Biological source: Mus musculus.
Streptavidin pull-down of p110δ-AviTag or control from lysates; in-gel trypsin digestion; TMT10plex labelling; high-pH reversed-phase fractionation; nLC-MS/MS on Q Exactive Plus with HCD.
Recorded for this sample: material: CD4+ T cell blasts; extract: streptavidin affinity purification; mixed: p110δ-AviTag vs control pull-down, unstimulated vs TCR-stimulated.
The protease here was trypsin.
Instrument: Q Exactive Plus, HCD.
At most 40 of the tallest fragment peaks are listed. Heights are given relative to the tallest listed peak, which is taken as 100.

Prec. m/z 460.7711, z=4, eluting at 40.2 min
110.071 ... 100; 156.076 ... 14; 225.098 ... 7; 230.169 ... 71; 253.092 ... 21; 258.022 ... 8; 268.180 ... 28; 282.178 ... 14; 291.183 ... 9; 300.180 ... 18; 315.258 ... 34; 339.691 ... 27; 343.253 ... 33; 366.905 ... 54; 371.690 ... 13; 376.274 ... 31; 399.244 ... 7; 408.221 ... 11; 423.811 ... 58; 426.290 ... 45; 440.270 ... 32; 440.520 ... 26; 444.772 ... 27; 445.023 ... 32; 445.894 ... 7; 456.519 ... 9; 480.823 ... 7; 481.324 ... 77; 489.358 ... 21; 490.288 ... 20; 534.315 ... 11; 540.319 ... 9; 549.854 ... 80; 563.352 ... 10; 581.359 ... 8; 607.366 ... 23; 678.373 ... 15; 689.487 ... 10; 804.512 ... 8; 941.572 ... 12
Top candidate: [TMT6plex]-IM[Oxidation]HN[Deamidated]HDK[TMT6plex]LK[TMT6plex] (prob. 98%)
Modified residues: a TMT 6/10/11-plex tag on the N-terminus, oxidation on M2, deamidation on N4, a TMT 6/10/11-plex tag on K7 and a TMT 6/10/11-plex tag on K9 | Elemental formula: C73[13C]12H141N18[15N]3O21S | Precursor mass error: -5.0 ppm | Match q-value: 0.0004 | Protein's organism: Mus musculus | Neutral mass: 1839.055 Da
Fragment annotation:
ion	m/z
y(1) +K[TMT6plex]	376.274
y(2) +L	489.358
y(3)++ +K[TMT6plex]	423.811
y(4)++ +D	481.324
y(5)++ +H	549.854
y(5)+++	366.905
y(6)++ +N[Deamidated]	607.366
b(1) +[TMT6plex]-I	343.253
b(2) +M[Oxidation]	490.288
b(4)++ +HN[Deamidated]	371.690
b(2)-CH4SO	426.290
b(3)-CH4SO	563.352
b(4)-CH4SO	678.373
a(1)	315.258
prec-CH4SO++++	444.772
prec-NH3++++	456.519
int(HN[Deamidated]-CO)	225.098
int(HN[Deamidated])	253.092
H immonium	110.071
intact tag	230.169
prec-CH4SO++++ iso1	445.023